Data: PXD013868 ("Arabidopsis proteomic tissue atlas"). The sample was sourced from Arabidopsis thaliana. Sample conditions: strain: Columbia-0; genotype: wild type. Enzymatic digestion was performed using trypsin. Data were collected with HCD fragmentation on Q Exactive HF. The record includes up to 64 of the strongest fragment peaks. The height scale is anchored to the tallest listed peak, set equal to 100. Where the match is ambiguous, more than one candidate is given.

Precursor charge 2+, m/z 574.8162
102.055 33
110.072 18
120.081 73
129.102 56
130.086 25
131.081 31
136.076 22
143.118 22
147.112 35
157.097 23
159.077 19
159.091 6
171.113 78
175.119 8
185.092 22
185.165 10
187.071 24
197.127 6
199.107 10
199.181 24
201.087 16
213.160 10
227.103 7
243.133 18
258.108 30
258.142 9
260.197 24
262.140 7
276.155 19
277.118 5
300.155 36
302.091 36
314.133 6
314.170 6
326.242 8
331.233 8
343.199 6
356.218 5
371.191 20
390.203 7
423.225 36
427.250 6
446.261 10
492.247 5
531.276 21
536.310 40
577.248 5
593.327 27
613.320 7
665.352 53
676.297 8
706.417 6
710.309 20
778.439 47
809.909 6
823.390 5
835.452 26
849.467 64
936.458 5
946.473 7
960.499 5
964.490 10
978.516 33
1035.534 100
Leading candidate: LGEALELFEK
Posterior probability: 0.99
Formula: C53H85N11O17; Precursor error: +4.7 ppm; Explained intensity: 67%; Backbone bonds with an ion: 9 of 9; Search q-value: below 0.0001; Neutral mass: 1147.618 Da
Ion assignments: imm. E at 102.055 | imm. F at 120.081 | y1-H2O at 129.102 | y1-NH3 at 130.086 | a2 at 143.118 | y1 at 147.112 | internal GE-CO at 159.077 | b2 at 171.113 | internal GE at 187.071 | internal EA at 201.087 | internal LE at 243.133 | internal GEA at 258.108 | y2-H2O at 258.142 | y2 at 276.155 | internal FE at 277.118 | b3 at 300.155 | internal EAL at 314.170 | a4 at 343.199 | internal LEL at 356.218 | b4 at 371.191 | internal ELF at 390.203 | y3 at 423.225 | y4 at 536.310 | b6 at 613.320 | y5 at 665.352 | y6 at 778.439 | y7 at 849.467 | y8-H2O at 960.499 | y8 at 978.516 | y9 at 1035.534